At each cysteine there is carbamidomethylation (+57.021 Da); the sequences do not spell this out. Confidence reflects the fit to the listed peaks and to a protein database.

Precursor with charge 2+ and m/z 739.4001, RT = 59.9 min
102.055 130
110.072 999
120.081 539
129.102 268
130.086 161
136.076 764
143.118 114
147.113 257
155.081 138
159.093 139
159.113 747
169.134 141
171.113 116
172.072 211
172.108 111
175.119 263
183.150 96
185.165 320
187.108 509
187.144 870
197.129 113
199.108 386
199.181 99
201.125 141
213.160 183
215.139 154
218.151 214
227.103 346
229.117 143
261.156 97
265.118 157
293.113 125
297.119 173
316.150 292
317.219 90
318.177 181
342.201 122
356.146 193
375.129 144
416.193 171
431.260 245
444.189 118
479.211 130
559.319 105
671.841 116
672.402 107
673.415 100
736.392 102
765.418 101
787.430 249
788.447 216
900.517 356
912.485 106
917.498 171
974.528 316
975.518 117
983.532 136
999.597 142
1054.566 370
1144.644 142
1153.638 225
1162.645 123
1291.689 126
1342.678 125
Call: SVEYVLDLQLGGGK
Match confidence: 99%
PTMs: none
Formula: C66H108N16O22
Monoisotopic mass: 1476.7824 Da
Share of listed intensity explained: 37%
Interpreted peaks:
102.055 → immonium E
129.102 → y1-H2O
130.086 → y1-NH3
136.076 → immonium Y
147.113 → y1
159.113 → a2
172.072 → internal GGG
187.108 → b2
261.156 → y3
316.150 → b3
318.177 → y4
342.201 → internal LDL
431.260 → y5
479.211 → b4
559.319 → y6
672.402 → y7
787.430 → y8
900.517 → y9
1144.644 → y11-H2O
1162.645 → y11
1291.689 → y12

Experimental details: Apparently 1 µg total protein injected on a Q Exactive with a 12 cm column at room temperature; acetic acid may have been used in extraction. The protein sample was treated with trypsin for digestion. Frag. method: HCD.